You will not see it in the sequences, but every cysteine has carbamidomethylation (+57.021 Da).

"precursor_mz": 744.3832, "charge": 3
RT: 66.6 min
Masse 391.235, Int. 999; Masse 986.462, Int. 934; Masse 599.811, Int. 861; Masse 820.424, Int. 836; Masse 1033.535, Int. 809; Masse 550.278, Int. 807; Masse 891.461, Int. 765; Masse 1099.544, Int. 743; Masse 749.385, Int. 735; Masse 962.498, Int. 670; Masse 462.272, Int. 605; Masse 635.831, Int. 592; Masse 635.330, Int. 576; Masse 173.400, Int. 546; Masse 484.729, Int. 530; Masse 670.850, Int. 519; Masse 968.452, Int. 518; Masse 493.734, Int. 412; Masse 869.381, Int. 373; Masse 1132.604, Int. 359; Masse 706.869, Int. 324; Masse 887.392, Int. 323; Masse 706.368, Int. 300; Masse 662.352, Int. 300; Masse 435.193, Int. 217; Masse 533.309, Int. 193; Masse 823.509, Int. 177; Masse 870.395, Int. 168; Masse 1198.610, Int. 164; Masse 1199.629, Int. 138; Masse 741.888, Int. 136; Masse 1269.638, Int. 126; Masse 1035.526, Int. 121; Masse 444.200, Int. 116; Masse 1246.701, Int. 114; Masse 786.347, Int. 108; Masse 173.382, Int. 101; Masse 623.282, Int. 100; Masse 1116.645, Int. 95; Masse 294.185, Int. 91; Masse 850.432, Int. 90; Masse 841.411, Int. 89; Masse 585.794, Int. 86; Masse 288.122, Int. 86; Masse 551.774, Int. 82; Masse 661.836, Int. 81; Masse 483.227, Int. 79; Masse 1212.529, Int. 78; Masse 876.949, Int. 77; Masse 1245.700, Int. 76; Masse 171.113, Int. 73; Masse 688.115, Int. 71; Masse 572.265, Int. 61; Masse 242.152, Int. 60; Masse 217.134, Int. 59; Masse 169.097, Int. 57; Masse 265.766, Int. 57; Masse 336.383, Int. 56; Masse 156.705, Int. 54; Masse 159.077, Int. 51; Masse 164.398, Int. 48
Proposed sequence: DHGALEYTVIVAAAASEAAPFK (firm, 99%)
Calculated monoisotopic mass: 2230.1270 Da | Mass error: +0.3 ppm | Intensity explained: 86% | Cleavages seen: 15 of 21 | Protein match: ATP synthase subunit alpha (atpA, A0A0D8FX63) | Position in protein: 218-239 | Taxon: Ferrimicrobium acidiphilum | Measured neutral mass: 2230.128 Da
Peak identities: 391.235 = y3+, 986.462 = b9+, 599.811 = b11++, 820.424 = y8+, 1033.535 = y11+, 550.278 = b10++, 891.461 = y9+, 1099.544 = b10+, 749.385 = y7+, 962.498 = y10+, 462.272 = y4+, 635.831 = b12++ isotope, 635.330 = b12++, 484.729 = b9-H2O++, 670.850 = b13++, 968.452 = b9-H2O+, 493.734 = b9++, 869.381 = b8-H2O+, 1132.604 = y12+, 706.869 = b14++ isotope, 887.392 = b8+, 706.368 = b14++, 662.352 = y6+, 435.193 = b8-H2O++, 533.309 = y5+, 1198.610 = b11+, 741.888 = b15++, 444.200 = b8++, 1246.701 = y13+ isotope, 786.347 = b7+, 623.282 = b6+, 294.185 = y2+, 288.122 = internal ASE, 661.836 = b13-H2O++, 1245.700 = y13+, 171.113 = internal VA, 242.152 = internal GAL, 169.097 = internal AP, 159.077 = internal AS

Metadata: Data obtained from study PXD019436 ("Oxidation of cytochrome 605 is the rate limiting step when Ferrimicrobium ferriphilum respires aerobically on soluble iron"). The analysed material came from Ferrimicrobium acidiphilum DSM 19497. Recorded for this sample: run type: fraction series; strain: DSM 19497; material: cells; fraction: basic reverse phase fraction 01. Peptides were produced with trypsin as the protease. Run on Orbitrap Fusion, fragmented with HCD.